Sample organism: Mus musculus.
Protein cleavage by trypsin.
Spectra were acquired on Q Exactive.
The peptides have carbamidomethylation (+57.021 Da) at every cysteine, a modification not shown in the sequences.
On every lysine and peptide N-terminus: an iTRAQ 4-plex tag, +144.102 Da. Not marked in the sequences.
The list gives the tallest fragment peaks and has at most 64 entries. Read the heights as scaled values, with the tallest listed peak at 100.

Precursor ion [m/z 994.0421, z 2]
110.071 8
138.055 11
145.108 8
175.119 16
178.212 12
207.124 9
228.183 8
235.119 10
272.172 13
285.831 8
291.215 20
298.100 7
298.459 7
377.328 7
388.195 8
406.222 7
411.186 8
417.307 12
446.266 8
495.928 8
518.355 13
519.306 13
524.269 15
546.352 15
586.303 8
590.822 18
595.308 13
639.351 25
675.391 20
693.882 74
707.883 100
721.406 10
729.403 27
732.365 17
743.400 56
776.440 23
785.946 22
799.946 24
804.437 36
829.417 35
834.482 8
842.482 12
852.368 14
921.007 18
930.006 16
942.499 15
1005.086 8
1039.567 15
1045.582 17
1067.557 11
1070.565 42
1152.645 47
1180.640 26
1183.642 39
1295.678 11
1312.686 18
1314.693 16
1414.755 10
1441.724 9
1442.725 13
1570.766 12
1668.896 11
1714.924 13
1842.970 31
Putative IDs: {"KEEELGALPHAILEQ plus a sodium ion in place of a proton (+21.982 Da), site not determined": "90%"}
Protein: Solute carrier family 2, facilitated glucose transporter member 5 (Slc2a5, Q9WV38)
Organism: Mus musculus
Neutral mass: 1986.070 Da
Peak identities: 110.071 imm H | 145.108 cleaved tag | 298.100 y2+ | 411.186 y3+ | 417.307 b1+ | 518.355 a2+ | 524.269 y4+ | 546.352 b2+ | 595.308 y5+ | 675.391 b3+ | 732.365 y6+ | 776.440 a4+ | 804.437 b4+ | 829.417 y7+ | 921.007 b14++ | 942.499 y8+ | 1045.582 b7+ | 1070.565 y10+ | 1183.642 y11+ | 1295.678 y12-NH3+ | 1312.686 y12+ | 1441.724 y13+ | 1442.725 y13+ iso1 | 1570.766 y14+